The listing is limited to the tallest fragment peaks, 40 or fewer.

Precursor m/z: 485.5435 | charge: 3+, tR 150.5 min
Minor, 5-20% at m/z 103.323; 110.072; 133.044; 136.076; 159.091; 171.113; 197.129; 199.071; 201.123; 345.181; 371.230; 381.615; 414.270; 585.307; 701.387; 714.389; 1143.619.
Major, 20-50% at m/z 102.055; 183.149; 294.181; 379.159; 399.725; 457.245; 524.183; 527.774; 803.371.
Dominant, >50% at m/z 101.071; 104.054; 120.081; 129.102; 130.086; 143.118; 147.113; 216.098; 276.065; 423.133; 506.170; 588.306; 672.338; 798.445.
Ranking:
1. C[Carbamidomethyl]DFTQMSQYFK [firm]
Mods: carbamidomethylation on C1
Formula: C64H91N15O20S2
Precursor mass error: +5.5 ppm
Matched intensity: 62%
Protein: DNA topoisomerase 1 (TOP1, P11387)
Precursor neutral mass: 1453.609 Da
Order not shown by the fragments: C1-D2
Peak assignments:
y5 672.34
F immonium 120.08
M immonium 104.05
b2 276.07
y1 147.11
y1-H2O 129.10
int(SQ) 216.10
y1-NH3 130.09
b4-H2O 506.17
b3 423.13
Q immonium 101.07
y2 294.18
b4 524.18
y3 457.25
int(SQY) 379.16
y6 803.37
y4 585.31
Y immonium 136.08
a1 133.04

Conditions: Biological source: Homo sapiens. Conditions of this sample: material: colorectal tissue, microdissected cells (FFPE); clinical group: cancer. Digestion was done with trypsin. Fragmentation method: HCD.